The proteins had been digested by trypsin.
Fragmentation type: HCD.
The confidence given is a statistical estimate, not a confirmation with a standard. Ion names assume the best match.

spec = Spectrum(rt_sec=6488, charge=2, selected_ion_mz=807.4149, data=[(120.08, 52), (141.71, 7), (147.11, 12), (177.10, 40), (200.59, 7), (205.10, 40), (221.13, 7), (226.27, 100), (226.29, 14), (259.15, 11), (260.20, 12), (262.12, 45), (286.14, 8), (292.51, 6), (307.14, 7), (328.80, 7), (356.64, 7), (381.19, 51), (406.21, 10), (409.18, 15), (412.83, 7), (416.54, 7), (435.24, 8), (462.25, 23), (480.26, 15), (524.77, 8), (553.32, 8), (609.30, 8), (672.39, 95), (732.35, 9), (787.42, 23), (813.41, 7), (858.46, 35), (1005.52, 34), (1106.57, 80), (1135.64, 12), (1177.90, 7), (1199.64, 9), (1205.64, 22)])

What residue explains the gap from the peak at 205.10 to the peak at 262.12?
gap=57.02; residue=glycine (G); residue mass=57.02

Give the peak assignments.
y6: 672.39
y10: 1106.57
Imm-F: 120.08
a4: 381.19
b3: 262.12
b2: 205.10
a2: 177.10
y8: 858.46
y9: 1005.52
y7: 787.42
y4: 462.25
y11: 1205.64
b4: 409.18
y1: 147.11
b6: 609.30

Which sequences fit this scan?
GFGFVTFADPLSVEK
Probability: 99%
Runners-up: none close

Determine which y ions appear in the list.
y1, y4, y6, y7, y8, y9, y10 and y11.

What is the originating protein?
Uncharacterized protein (CHLRE_10g428200v5, A8IBU6, Chlamydomonas reinhardtii), residues 177 to 191.

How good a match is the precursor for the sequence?
Using the theoretical m/z of 807.4141, one obtains an error of +1.0 ppm.